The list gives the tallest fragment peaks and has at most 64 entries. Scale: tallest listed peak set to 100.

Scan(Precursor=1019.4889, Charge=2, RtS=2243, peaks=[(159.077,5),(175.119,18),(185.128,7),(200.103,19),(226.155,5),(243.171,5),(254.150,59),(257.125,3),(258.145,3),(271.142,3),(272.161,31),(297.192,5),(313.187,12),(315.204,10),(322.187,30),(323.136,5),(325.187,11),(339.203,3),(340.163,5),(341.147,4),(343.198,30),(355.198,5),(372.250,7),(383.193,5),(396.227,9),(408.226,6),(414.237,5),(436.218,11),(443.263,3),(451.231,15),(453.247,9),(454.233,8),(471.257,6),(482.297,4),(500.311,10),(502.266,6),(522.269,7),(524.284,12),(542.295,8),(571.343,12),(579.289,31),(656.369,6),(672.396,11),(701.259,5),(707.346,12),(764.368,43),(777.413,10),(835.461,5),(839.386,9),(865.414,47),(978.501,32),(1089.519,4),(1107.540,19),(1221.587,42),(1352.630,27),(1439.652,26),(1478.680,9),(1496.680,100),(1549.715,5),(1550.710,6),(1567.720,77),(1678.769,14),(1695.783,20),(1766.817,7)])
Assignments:
y1 +R: 175.119
y2 +F: 322.187
y3 +E: 451.231
y4 +A: 522.269
y5 +G: 579.289
y6 +Q: 707.346
y7 +G: 764.368
y8 +T: 865.414
y9 +L: 978.501
y10 +E: 1107.540
y11 +N: 1221.587
y12 +M: 1352.630
y13 +S: 1439.652
y14 +G: 1496.680
y15 +A: 1567.720
y16 +Q: 1695.783
y17 +A: 1766.817
b2 +GT: 159.077
b3 +L: 272.161
b4 +A: 343.198
b5 +Q: 471.257
b6 +A: 542.295
y14-H2O: 1478.680
y15-H2O: 1549.715
y16-H2O++: 839.386
b3-H2O: 254.150
b4-H2O: 325.187
b5-H2O: 453.247
b5-NH3: 454.233
b6-H2O: 524.284
a4: 315.204
a5: 443.263
int LA: 185.128
int AQ: 200.103
int QAG: 257.125
int AQA: 271.142
int LAQ: 313.187
int TLAQ: 414.237
y15-H2O isotope: 1550.710
Putative peptide: GTLAQAGSMNELTGQGAEFR
Conf.: 99%
Alternatives: none found
Modified residues: none
Calculated mass: 2036.9586 Da
Matched intensity: 83%
Bond coverage: 18 of 19
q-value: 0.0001
Protein's organism: Myxococcus xanthus
Observed mass: 2036.963 Da

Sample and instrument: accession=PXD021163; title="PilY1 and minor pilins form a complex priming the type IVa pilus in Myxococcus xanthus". The sample was sourced from Myxococcus xanthus DK 1622. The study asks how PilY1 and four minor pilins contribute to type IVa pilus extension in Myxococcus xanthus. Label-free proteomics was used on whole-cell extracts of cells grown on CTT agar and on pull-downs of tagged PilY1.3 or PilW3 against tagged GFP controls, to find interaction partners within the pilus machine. Recorded for this sample: strain: DK1622 derivative. For digestion, trypsin was used. Spectrometer: Q Exactive.